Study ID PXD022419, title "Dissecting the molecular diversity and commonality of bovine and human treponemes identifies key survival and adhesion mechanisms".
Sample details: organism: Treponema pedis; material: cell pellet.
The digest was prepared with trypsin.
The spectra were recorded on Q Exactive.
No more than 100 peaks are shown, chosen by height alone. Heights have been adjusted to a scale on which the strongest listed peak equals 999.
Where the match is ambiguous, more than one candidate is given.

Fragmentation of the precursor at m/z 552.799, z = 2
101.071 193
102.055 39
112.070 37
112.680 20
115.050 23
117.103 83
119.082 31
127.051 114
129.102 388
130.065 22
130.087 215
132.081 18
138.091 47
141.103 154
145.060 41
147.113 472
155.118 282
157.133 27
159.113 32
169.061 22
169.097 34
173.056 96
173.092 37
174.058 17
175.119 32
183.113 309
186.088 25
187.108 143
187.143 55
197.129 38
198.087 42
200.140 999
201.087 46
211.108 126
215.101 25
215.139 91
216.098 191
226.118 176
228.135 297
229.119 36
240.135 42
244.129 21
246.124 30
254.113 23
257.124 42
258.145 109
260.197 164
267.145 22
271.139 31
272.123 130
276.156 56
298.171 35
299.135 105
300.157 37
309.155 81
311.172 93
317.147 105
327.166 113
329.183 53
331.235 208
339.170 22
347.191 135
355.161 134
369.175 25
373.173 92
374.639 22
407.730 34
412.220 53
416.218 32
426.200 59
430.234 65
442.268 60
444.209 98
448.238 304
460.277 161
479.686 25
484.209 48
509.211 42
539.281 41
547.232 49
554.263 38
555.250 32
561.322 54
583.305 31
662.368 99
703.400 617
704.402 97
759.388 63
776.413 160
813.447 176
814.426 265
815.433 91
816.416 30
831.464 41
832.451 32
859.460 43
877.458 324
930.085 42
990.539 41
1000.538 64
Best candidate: NLTNTLTAEK, 0.99
Modified residues: none
Chemical formula: C46H81N13O18
Calculated mass: 1103.5823 Da
Intensity explained: 42%
Protein match: Cysteine--tRNA ligase (cysS, S5ZYS9)
Location: 354-363
Measured neutral mass: 1103.583 Da
Stretches of unproven order: none
Explained peaks:
200.140: a2+
147.113: y1+
129.102: y1-H2O+
877.458: y8+
448.238: y4+
228.135: b2+
130.087: y1-NH3+
776.413: y7+
347.191: y3+
211.108: b2-NH3+
258.145: y2-H2O+
317.147: internal-TNT
299.135: internal-TNT-H2O
662.368: y6+
311.172: b3-H2O+
430.234: y4-H2O+
759.388: y7-NH3+
426.200: b4-NH3+
276.156: y2+
561.322: y5+
329.183: b3+
859.460: y8-H2O+
990.539: y9+
102.055: Imm-E